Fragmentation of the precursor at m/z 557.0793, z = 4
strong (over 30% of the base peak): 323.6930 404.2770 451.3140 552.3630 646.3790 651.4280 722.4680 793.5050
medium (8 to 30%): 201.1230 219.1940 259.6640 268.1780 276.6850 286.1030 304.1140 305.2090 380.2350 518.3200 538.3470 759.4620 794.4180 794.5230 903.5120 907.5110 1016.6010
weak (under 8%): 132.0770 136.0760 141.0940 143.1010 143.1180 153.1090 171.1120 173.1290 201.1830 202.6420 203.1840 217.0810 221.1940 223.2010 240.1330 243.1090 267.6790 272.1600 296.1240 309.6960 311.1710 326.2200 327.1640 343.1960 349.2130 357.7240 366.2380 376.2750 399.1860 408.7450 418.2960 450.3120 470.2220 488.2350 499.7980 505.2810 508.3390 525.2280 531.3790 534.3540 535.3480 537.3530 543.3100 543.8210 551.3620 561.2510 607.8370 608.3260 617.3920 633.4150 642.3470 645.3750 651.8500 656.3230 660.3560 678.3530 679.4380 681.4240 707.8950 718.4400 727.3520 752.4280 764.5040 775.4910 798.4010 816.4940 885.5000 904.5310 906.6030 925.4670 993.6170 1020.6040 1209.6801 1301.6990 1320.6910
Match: (+304.21)-VNQIGSISESIAAVTK(+304.21)
Estimated confidence: 99%
Modified residues: an iTRAQ 8-plex tag on the N-terminus and an iTRAQ 8-plex tag on K16
Chemical formula: C83[13C]14H169N25[15N]2O31
Calculated monoisotopic mass: 2224.2888 Da
Precursor mass error: -0.3 ppm
Share of listed intensity explained: 61%
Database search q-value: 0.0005
Protein: phosphopyruvate hydratase (Q5WQL9)
Position in protein: 329-344
Neutral mass: 2224.288 Da
Fragment annotation:
| m/z | ion |
|---|---|
| 143.1180 | IG-28 internal |
| 171.1120 | IG internal |
| 173.1290 | SI-28 internal |
| 201.1230 | SI internal |
| 217.0810 | SE internal |
| 243.1090 | NQ internal |
| 267.6790 | y2-18^2 |
| 272.1600 | SIA internal |
| 276.6850 | y2^2 |
| 286.1030 | SES-18 internal |
| 304.1140 | SES internal |
| 305.2090 | tag ion |
| 326.2200 | y3^2 |
| 343.1960 | SIAA internal |
| 404.2770 | b1 |
| 451.3140 | y1 |
| 518.3200 | b2 |
| 534.3540 | y2-18 |
| 552.3630 | y2 |
| 633.4150 | y3-18 |
| 646.3790 | b3 |
| 651.4280 | y3 |
| 722.4680 | y4 |
| 759.4620 | b4 |
| 775.4910 | y5-18 |
| 793.5050 | y5 |
| 816.4940 | b5 |
| 885.5000 | b6-18 |
| 903.5120 | b6 |
| 993.6170 | y7 |
| 1016.6010 | b7 |
| 1209.6801 | y9 |
| 1301.6990 | b10-18 |

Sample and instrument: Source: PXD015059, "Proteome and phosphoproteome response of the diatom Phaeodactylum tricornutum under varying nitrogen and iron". Origin (species): Phaeodactylum tricornutum. Digestion of the proteins employed trypsin. Data acquired on LTQ Orbitrap Velos.